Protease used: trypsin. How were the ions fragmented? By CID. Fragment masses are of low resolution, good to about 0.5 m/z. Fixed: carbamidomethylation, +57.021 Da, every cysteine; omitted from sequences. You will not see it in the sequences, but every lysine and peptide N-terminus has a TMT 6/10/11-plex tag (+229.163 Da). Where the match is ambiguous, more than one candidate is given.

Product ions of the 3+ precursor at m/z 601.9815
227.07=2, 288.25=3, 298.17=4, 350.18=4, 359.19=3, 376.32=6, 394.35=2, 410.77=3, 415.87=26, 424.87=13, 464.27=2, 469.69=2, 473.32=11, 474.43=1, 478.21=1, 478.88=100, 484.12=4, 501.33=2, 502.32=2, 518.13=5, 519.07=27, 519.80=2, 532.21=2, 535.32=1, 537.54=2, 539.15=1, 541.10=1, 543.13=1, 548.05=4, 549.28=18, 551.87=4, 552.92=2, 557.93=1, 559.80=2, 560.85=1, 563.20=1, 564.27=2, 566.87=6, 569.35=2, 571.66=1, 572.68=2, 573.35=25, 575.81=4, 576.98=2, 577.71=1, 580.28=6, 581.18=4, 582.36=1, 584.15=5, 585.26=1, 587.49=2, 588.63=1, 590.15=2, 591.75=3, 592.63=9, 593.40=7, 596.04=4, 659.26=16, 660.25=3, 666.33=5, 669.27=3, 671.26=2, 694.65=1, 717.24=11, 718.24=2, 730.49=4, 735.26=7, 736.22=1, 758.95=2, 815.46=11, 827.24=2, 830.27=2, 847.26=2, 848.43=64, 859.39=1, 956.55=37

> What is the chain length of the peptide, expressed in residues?
A total of 15 residues.

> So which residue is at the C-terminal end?
Arginine, written R.

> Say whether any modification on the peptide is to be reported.
No, none to report.

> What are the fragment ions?
y2 at 288.25, b1 at 359.19, b6 2+ at 424.87, y4 or b7 2+ at 473.32, y9 2+ at 478.88, b9 2+ at 573.35, y6 at 659.26, y6 isotope at 660.25, b11 2+ at 666.33, b5-H2O at 717.24, b5-H2O isotope at 718.24, y7 at 730.49, b5 at 735.26, b5 isotope at 736.22, b14 2+ at 815.46, b6 at 848.43, y9 at 956.55

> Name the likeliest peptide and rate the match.
  ETTSSIPEAGEGQIR | 99%

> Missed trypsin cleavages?
None were missed.

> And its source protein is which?
Iron-sulfur cluster assembly 2 homolog, mitochondrial (Isca2, Q9DCB8), residues 37 to 51.